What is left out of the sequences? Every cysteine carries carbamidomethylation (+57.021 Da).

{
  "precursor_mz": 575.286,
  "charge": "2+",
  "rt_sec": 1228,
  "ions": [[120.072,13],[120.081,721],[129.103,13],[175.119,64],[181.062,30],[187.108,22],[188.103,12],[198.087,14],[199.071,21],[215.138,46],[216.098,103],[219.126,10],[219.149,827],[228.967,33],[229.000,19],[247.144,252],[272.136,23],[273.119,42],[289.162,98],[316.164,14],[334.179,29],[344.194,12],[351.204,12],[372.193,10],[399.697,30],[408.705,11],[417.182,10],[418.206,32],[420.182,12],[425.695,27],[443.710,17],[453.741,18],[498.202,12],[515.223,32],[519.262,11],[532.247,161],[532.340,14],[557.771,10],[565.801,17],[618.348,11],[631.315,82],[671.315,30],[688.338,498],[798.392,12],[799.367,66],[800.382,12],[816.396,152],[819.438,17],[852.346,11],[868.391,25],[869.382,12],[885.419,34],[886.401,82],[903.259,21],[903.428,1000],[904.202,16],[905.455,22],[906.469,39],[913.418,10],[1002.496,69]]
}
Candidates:
1) FVSQGVNENR - 99%
Monoisotopic mass: 1148.5574 Da | Share of listed intensity explained: 89% | Bonds covered: 9 of 9 | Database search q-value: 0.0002 | Neutral mass: 1148.557 Da
Fragment ions:
m/z 120.081: imm F
m/z 175.119: y1+
m/z 187.108: internal VS
m/z 188.103: internal SQ-CO
m/z 198.087: internal SQ-H2O
m/z 216.098: internal SQ
m/z 219.149: a2+
m/z 247.144: b2+
m/z 272.136: y2-NH3+
m/z 273.119: internal SQG
m/z 289.162: y2+
m/z 316.164: y5++
m/z 334.179: b3+
m/z 399.697: y7-H2O++
m/z 408.705: y7++
m/z 418.206: y3+
m/z 515.223: y4-NH3+
m/z 519.262: b5+
m/z 532.247: y4+
m/z 631.315: y5+
m/z 671.315: y6-NH3+
m/z 688.338: y6+
m/z 798.392: y7-H2O+
m/z 799.367: y7-NH3+
m/z 816.396: y7+
m/z 885.419: y8-H2O+
m/z 886.401: y8-NH3+
m/z 903.428: y8+
m/z 1002.496: y9+

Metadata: Experimental condition: organism: Metallosphaera javensis and Candidatus Micrarchaeota ARM-1; material: whole cells; treatment: co-culture with symbiont ARM-1. Digestion was done with trypsin. The fragmentation method was HCD, and the measurements were made on Orbitrap Exploris 480.